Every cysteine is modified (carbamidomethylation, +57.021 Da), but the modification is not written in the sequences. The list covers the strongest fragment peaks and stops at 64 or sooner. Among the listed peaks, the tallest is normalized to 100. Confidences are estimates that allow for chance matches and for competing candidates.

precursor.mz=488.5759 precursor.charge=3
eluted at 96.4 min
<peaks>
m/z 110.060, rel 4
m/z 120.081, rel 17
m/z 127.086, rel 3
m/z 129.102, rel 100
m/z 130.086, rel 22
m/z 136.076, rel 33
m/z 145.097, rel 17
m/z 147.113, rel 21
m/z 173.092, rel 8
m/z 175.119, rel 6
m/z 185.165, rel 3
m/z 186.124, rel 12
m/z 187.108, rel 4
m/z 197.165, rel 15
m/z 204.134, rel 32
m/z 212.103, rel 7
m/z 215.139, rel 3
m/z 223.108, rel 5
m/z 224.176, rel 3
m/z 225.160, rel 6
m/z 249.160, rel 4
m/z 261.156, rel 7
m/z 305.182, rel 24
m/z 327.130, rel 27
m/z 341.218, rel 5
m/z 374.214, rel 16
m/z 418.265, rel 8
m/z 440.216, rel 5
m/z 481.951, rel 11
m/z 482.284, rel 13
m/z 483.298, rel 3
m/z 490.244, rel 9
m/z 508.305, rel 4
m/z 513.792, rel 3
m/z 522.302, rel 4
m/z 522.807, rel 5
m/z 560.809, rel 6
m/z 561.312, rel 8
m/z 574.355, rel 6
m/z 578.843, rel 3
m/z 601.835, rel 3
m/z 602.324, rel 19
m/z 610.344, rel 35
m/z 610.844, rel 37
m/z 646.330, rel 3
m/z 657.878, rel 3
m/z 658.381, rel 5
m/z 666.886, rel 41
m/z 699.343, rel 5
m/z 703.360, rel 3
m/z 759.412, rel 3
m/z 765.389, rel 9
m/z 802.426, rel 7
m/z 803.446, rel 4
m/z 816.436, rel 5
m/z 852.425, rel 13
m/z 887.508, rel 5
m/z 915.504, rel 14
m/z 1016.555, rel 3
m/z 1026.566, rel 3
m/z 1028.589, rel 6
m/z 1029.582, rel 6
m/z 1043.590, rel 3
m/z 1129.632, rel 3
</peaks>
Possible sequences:
1. ATPNDISYIDQAR (prob. 0.99)
Mods: none; Source protein: UDP-3-O-acylglucosamine N-acyltransferase (lpxD, O24991); Stretches of unproven order: A1-T2, P3-I6, I9-D10, Q11-A12
Fragment annotation:
- 175.119: y1
- 374.214: y3
- 602.324: y5
- 765.389: y6
- 852.425: y7
- 173.092: b2
- 699.343: b7
- 145.097: a2
- 136.076: imm. Y
Probably mixed in: KLVNRFEGVLTGK (3+), giving y1 147.113, y2 204.134, y3 305.182, y4 418.265, y6 574.355, b7 887.508

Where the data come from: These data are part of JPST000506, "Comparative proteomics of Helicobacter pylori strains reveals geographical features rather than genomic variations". Sample details: organism: Helicobacter pylori. Protease: trypsin.